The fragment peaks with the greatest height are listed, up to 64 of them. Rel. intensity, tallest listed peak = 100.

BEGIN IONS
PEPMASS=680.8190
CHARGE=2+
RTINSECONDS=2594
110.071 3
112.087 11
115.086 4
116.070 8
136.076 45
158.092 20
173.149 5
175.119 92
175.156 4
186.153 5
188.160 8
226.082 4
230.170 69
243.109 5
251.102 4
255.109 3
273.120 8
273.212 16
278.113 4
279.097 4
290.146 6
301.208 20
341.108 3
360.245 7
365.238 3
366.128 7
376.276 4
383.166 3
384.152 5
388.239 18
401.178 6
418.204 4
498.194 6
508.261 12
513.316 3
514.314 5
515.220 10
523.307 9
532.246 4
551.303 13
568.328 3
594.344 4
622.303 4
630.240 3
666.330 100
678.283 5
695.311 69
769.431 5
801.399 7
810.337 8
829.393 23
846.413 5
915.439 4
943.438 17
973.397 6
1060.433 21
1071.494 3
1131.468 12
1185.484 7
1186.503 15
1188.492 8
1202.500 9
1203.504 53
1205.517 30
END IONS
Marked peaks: 175.119: y1 +R | 290.146: y2 +D | 418.204: y3 +Q | 532.246: y4 +N | 695.311: y5 +Y | 810.337: y6 +D | 973.397: y7 +Y | 1060.433: y8 +S | 301.208: b1 +[+229.1629]-A | 388.239: b2 +S | 551.303: b3 +Y | 666.330: b4 +D | 829.393: b5 +Y | 943.438: b6 +N | 1071.494: b7 +Q | 158.092: y1-NH3 | 273.120: y2-NH3 | 401.178: y3-NH3 | 515.220: y4-NH3 | 678.283: y5-NH3 | 273.212: a1 | 360.245: a2 | 523.307: a3 | 801.399: a5 | 915.439: a6 | 243.109: NQ internal | 251.102: SY internal | 278.113: YN internal | 279.097: YD internal | 366.128: SYD internal | 112.087: imm(R-NH3) | 136.076: imm(Y) | 230.170: intact tag
Candidate: [+229.1629]-ASYDYNQDR 0.99
PTMs: a TMT 6/10/11-plex tag on the N-terminus | Elemental formula: C55[13C]4H86N15[15N]O21 | Theoretical neutral mass: 1359.6258 Da | From protein: Msx2-interacting protein (SPEN, Q96T58) | Measured neutral mass: 1359.623 Da | Order taken from the database: none

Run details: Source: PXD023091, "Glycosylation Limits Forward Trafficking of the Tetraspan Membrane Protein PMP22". Species of origin: Homo sapiens. The study asks how N-glycosylation and ER quality control factors limit plasma membrane trafficking of PMP22 and its Charcot-Marie-Tooth disease variants. Myc-tagged wild type, glycosylation-deficient N41Q and unstable L16P PMP22 were expressed in HEK293 cells and co-immunoprecipitated with anti-myc beads; interacting proteins were quantified by TMT 6-plex against mock (untagged) controls. Conditions of this sample: strain: HEK293; material: cell lysate; treatment: anti-myc co-immunoprecipitation (PMP22 bait); extract: anti-myc immunoprecipitate; method: TMT 6-plex, MudPIT LC-MS/MS. Proteins were cut into peptides with trypsin. Fragmented using HCD.